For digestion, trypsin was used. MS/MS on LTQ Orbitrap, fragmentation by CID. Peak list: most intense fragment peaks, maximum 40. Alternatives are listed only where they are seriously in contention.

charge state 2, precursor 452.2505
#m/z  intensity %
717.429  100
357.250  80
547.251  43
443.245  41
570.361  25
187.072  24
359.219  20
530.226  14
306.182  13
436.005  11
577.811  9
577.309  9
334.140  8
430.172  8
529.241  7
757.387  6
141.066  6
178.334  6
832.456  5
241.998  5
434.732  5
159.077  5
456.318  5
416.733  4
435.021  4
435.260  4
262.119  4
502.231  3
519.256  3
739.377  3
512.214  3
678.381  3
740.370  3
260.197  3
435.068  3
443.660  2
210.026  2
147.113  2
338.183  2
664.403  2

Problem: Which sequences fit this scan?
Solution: ADFNVPLK
Confidence: 99%

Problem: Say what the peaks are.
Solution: y(1) +K (147.113) | y(2) +L (260.197) | y(3) +P (357.250) | y(4) +V (456.318) | y(5) +N (570.361) | y(6) +F (717.429) | y(6)(2+) (359.219) | y(7) +D (832.456) | y(7)(2+) (416.733) | b(2) +AD (187.072) | b(3) +F (334.140) | b(5) +NV (547.251) | b(7) +PL (757.387) | b(4)-H2O (430.172) | b(5)-H2O (529.241) | b(5)-NH3 (530.226) | b(7)-H2O (739.377) | a(2) (159.077) | a(5) (519.256) | p-H2O(2+) (443.245) | FN internal (262.119)